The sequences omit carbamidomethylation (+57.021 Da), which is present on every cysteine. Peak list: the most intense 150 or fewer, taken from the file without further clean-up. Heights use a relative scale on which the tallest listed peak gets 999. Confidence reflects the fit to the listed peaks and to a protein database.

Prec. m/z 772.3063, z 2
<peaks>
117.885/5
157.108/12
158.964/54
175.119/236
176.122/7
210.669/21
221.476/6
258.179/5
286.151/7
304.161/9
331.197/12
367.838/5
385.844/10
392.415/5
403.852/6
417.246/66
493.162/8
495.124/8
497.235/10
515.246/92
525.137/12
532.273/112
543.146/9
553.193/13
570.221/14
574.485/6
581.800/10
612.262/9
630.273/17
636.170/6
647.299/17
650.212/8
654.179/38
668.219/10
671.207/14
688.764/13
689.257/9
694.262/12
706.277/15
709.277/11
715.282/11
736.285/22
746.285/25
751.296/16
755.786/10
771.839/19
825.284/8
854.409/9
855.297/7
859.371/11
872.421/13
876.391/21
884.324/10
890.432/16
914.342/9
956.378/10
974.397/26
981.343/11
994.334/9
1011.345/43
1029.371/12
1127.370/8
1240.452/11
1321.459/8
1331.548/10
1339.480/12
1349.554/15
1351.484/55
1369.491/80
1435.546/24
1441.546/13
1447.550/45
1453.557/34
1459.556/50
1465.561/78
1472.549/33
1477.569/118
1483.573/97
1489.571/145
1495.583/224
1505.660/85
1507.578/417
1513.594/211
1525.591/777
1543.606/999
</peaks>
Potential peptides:
* GGSGGGGGESRDDIER with a calcium ion in place of two protons (+37.947 Da) (unlocalised) | weak
Measured neutral mass: 1542.598 Da
Fragment matches:
1543.61: p
175.12: y1
532.27: y4
515.25: y4-NH3
1369.49: b15
417.25: y3
1351.48: b15-H2O
654.18: b9
647.30: y5
630.27: y5-NH3
890.43: y7
706.28: y14-H2O++
872.42: y7-H2O
157.11: y1-H2O
1240.45: b14
715.28: y14++
994.33: b12-H2O
304.16: y2
1127.37: b13
286.15: y2-H2O
176.12: y1 isotope
636.17: b9-H2O

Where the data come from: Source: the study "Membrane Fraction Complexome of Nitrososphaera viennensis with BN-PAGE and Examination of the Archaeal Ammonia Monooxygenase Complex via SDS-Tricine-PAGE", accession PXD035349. The biological material was derived from Nitrososphaera viennensis EN76. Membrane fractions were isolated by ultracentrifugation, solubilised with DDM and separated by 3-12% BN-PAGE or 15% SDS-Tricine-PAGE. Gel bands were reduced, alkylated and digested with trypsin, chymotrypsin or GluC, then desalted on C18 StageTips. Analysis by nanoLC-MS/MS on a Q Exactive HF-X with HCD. The proteins underwent trypsin digestion. Processing: isotope clusters collapsed and converted to charge 1; other peaks left as measured.